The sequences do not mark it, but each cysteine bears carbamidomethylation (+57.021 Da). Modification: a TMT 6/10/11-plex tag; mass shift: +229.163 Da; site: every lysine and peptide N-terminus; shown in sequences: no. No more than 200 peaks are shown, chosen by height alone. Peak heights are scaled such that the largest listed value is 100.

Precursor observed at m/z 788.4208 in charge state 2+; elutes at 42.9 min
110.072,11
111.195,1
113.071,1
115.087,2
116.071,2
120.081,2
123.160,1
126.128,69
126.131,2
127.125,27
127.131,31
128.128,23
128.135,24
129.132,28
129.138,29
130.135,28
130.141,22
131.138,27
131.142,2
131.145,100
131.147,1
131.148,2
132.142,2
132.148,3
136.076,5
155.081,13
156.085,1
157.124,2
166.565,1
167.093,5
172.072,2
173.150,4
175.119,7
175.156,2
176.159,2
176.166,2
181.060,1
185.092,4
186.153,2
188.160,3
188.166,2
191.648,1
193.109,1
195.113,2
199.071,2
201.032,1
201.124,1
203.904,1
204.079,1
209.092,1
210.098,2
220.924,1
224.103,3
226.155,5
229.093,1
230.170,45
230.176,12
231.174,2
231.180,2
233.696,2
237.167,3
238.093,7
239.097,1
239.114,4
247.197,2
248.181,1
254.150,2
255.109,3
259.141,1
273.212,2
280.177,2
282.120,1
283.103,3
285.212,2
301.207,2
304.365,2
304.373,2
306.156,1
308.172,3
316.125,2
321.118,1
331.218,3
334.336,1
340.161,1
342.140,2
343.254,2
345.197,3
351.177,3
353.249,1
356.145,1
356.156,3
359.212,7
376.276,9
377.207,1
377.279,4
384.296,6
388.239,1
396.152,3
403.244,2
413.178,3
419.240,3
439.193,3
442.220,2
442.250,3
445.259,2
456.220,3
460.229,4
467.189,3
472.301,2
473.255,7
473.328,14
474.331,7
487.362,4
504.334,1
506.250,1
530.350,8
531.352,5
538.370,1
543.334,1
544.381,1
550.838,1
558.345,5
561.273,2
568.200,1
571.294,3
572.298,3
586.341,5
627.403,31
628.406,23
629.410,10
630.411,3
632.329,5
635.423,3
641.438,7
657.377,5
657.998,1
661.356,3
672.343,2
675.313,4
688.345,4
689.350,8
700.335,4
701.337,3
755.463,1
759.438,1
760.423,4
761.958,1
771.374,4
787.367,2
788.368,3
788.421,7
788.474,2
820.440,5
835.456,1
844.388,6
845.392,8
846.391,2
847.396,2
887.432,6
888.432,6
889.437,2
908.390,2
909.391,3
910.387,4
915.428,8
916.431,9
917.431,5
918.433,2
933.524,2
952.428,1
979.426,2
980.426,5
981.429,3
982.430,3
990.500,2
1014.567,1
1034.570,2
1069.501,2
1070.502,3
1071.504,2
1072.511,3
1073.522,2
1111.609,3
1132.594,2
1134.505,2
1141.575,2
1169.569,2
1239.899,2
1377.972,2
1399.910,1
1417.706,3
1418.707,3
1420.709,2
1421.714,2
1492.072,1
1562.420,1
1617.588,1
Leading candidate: ENIAYLTHTER
Assignment confidence: 0.99
Elemental formula: C66[13C]4H111N18[15N]O22
Precursor mass error: +0.9 ppm
Cleavages seen: 8 of 10
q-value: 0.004
From protein: Tuftelin-interacting protein 11 (TFIP11, Q9UBB9)
Protein positions: 729-739
Species: Homo sapiens
Measured neutral mass: 1574.827 Da
Order not shown by the fragments: H8-E10
Peak annotations: Imm-H at 110.072; tag reporter at 126.128; tag reporter at 126.131; tag reporter at 127.125; tag reporter at 127.131; tag reporter at 128.128; tag reporter at 128.135; tag reporter at 129.132; tag reporter at 129.138; tag reporter at 130.135; tag reporter at 130.141; tag reporter at 131.138; tag reporter at 131.142; tag reporter at 131.145; tag reporter at 131.147; tag reporter at 131.148; Imm-Y at 136.076; y_1+ at 175.119; cleaved tag at 230.170; cleaved tag isotope at 231.174; a_1+ at 331.218; b_1+ at 359.212; a_2+ at 445.259; b_2+ at 473.255; a_3+ at 558.345; b_3+ at 586.341; b_4+ at 657.377; p++ at 788.421; b_5+ at 820.440; b_6+ at 933.524; y_8+ at 990.500; b_7+ at 1034.570

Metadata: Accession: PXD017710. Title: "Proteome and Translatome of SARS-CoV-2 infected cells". Source species: Homo sapiens. Conditions of this sample: run type: fraction series; material: cells; fraction: 2. Proteolytic enzyme: trypsin. Recorded with HCD fragmentation (instrument: Q Exactive HF).